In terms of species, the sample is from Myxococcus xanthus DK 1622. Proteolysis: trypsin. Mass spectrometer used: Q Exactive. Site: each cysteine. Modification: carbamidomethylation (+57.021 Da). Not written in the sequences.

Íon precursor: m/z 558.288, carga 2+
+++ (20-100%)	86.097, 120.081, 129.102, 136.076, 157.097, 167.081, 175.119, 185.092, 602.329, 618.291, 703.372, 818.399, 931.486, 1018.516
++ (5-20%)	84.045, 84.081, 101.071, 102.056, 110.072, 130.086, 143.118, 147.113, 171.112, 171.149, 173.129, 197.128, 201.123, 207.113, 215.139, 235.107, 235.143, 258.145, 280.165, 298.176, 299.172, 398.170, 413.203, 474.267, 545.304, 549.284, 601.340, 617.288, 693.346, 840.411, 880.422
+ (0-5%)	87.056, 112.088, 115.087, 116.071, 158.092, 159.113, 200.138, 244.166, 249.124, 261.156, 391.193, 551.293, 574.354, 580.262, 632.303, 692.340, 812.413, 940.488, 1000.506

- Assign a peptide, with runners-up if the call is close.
  PSIDTGAGLER 0.99

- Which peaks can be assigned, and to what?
  imm. E-H2O = 84.045; imm. L/I = 86.097; imm. E = 102.056; imm. R-NH3 = 112.088; int GL-CO = 143.118; a2 = 157.097; y1-NH3 = 158.092; b2-H2O = 167.081; int GL = 171.112; int SI-CO = 173.129; y1 = 175.119; b2 = 185.092; int SI = 201.123; b3-H2O = 280.165; b3 = 298.176; int GAGL = 299.172; b4 = 413.203; y4 = 474.267; y5 = 545.304; p-H2O 2+ = 549.284; y6 = 602.329; y7 = 703.372; b9 = 812.413; y8 = 818.399; y9 = 931.486; y10-H2O = 1000.506; y10 = 1018.516